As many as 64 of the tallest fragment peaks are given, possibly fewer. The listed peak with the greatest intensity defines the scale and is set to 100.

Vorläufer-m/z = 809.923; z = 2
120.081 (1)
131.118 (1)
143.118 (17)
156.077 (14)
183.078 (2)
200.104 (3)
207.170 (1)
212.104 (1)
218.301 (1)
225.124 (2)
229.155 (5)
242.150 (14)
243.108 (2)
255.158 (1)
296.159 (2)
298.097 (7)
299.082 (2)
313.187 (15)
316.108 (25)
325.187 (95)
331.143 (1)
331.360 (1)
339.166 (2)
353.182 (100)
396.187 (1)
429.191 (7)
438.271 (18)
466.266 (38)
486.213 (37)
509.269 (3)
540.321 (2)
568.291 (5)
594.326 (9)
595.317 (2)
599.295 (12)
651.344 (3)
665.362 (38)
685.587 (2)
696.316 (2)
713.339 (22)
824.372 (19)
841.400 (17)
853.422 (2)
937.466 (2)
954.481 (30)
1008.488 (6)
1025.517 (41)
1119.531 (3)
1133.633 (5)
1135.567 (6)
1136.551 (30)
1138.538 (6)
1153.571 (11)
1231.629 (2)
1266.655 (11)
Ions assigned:
y1 156.077
y2 316.108
y3 429.191
y4 486.213
y5 599.295
y6 713.339
y7 841.400
y8 954.481
y9 1025.517
y10 1153.571
y11 1266.655
b2 183.078
b4 353.182
b5 466.266
b6 594.326
b7 665.362
b11 1133.633
y2-H2O 298.097
y6-NH3 696.316
y7-NH3 824.372
y8-NH3 937.466
y9-NH3 1008.488
y10-NH3 1136.551
a3 212.104
a4 325.187
a5 438.271
QA internal 200.104
IQ internal 242.150
QN internal 243.108
IQA internal 313.187
GLC(cam) internal 331.143
Proposed peptide: (pyro)-QAGIIQALQNLGLC(cam)H
Probability correct: 99%
Other contenders: none
Chemical formula: C70H115N21O21S
Matched intensity: 89%
Backbone bonds with an ion: 12 of 14
Measured neutral mass: 1617.831 Da

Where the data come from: Taxonomy: Homo sapiens. The sample: material: peripheral blood mononuclear cell nuclear extract; treatment: none (nuclear proteome); extract: nuclear extract, FASP digest; method: label-free, SAX fractionation; fraction: SAX pH 5. Precursors were fragmented using HCD.